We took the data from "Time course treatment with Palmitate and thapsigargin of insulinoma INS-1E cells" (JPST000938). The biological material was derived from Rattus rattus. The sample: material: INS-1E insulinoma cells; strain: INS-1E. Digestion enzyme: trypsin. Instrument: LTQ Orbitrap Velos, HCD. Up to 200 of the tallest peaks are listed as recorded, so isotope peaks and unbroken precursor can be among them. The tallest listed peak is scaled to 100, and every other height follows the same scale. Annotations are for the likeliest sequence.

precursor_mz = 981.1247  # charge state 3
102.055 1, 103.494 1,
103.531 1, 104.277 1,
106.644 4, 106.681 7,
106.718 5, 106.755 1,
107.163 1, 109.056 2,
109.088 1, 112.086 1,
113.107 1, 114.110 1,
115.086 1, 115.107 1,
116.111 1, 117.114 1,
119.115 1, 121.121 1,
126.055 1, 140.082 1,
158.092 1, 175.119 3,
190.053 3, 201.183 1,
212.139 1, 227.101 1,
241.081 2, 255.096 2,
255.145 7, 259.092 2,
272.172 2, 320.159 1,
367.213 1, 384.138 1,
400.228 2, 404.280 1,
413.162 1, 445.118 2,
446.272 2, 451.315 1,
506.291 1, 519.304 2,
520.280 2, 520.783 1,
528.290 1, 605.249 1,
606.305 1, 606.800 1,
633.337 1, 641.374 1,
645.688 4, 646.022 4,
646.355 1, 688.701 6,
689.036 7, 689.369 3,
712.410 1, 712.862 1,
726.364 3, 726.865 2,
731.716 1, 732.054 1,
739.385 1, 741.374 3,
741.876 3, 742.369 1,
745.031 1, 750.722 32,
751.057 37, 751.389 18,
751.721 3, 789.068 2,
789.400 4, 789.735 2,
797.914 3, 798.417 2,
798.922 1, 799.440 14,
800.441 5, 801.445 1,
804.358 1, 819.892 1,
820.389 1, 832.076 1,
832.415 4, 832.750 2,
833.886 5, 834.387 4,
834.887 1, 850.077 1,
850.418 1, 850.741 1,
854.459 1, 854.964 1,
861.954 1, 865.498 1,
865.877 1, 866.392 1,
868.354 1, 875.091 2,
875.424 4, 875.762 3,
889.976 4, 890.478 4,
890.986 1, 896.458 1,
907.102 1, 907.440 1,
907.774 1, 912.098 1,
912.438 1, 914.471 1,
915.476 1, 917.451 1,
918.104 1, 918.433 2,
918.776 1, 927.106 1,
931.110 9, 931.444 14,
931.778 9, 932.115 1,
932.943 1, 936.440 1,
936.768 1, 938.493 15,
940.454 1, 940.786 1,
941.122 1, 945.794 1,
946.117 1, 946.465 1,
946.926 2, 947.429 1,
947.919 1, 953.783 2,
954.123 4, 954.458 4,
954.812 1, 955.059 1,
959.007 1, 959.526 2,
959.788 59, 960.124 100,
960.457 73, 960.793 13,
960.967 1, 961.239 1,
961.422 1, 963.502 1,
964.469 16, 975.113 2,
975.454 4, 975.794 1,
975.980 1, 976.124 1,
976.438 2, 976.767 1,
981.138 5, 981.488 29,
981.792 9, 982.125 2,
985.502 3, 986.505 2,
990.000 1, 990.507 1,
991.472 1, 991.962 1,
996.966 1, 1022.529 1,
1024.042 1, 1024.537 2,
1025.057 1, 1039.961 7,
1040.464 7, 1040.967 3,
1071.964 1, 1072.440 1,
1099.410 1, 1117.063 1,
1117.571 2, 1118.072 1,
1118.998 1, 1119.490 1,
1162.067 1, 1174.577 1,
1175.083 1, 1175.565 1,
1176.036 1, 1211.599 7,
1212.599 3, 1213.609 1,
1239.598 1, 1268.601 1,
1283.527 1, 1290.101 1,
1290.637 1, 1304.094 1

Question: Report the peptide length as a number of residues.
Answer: 27 residues in total.

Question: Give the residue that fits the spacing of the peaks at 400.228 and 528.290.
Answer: The gap is 128.062, which matches glutamine (Q), residue mass 128.059.

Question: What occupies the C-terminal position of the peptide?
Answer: Arginine, R.

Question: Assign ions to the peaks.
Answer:
m/z 175.119: y_1 +R
m/z 272.172: y_2 +P
m/z 400.228: y_4 +GA
m/z 528.290: y_5 +Q
m/z 641.374: y_6 +L
m/z 712.410: y_7 +A
m/z 799.440: y_8 +S
m/z 914.471: y_9 +D
m/z 985.502: y_10 +A
m/z 1211.599: y_12 +PE
m/z 606.305: y_12 2+
m/z 712.862: y_14 2+ +GR
m/z 741.374: y_15 2+ +G
m/z 797.914: y_16 2+ +L
m/z 854.459: y_17 2+ +L
m/z 889.976: y_18 2+ +A
m/z 832.076: y_24 3+
m/z 875.091: y_25 3+ +E
m/z 918.104: y_26 3+ +E
m/z 190.053: b_1 +[+42.0106]-M[+15.9949]
m/z 865.877: b_15 2+
m/z 1071.964: b_19 2+
m/z 158.092: y_1-NH3
m/z 255.145: y_2-NH3
m/z 896.458: y_9-H2O
m/z 789.400: y_16-NH3 2+
m/z 1024.042: y_20-NH3 2+
m/z 1117.063: y_22-NH3 2+
m/z 1174.577: y_23-NH3 2+
m/z 255.096: b_2-CH4SO
m/z 384.138: b_3-CH4SO
m/z 1099.410: b_9-CH4SO
m/z 1283.527: b_11-CH4SO
m/z 959.788: p-CH4SO 3+
m/z 975.113: p-H2O 3+
m/z 413.162: int(PEAD)
m/z 102.055: immonium E
m/z 112.086: immonium R-NH3
m/z 113.107: reporter ion
m/z 114.110: reporter ion
m/z 115.107: reporter ion
m/z 116.111: reporter ion
m/z 117.114: reporter ion
m/z 119.115: reporter ion
m/z 121.121: reporter ion
m/z 606.800: y_12 2+ isotope
m/z 741.876: y_15 2+ isotope
m/z 742.369: y_15 2+ 2nd isotope
m/z 798.417: y_16 2+ isotope
m/z 798.922: y_16 2+ 2nd isotope
m/z 800.441: y_8 isotope
m/z 801.445: y_8 2nd isotope
m/z 832.415: y_24 3+ isotope
m/z 832.750: y_24 3+ 2nd isotope
m/z 854.964: y_17 2+ isotope
m/z 866.392: b_15 2+ isotope
m/z 875.424: y_25 3+ isotope
m/z 875.762: y_25 3+ 2nd isotope
m/z 890.478: y_18 2+ isotope
m/z 890.986: y_18 2+ 2nd isotope
m/z 915.476: y_9 isotope
m/z 918.433: y_26 3+ isotope
m/z 918.776: y_26 3+ 2nd isotope
m/z 960.124: p-CH4SO 3+ isotope
m/z 960.457: p-CH4SO 3+ 2nd isotope
m/z 960.793: p-CH4SO 3+ 3rd isotope
m/z 975.454: p-H2O 3+ isotope
m/z 975.794: p-H2O 3+ 2nd isotope
m/z 976.124: p-H2O 3+ 3rd isotope
m/z 986.505: y_10 isotope
m/z 1024.537: y_20-NH3 2+ isotope
m/z 1117.571: y_22-NH3 2+ isotope
m/z 1118.072: y_22-NH3 2+ 2nd isotope
m/z 1175.083: y_23-NH3 2+ isotope
m/z 1175.565: y_23-NH3 2+ 2nd isotope
m/z 1212.599: y_12 isotope
m/z 1213.609: y_12 2nd isotope

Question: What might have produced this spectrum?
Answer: [+42.0106]-M[+15.9949]EEEDGEERALLGGRPEADSALQGAPR
Certainty: very strong, 99%
Competing matches: none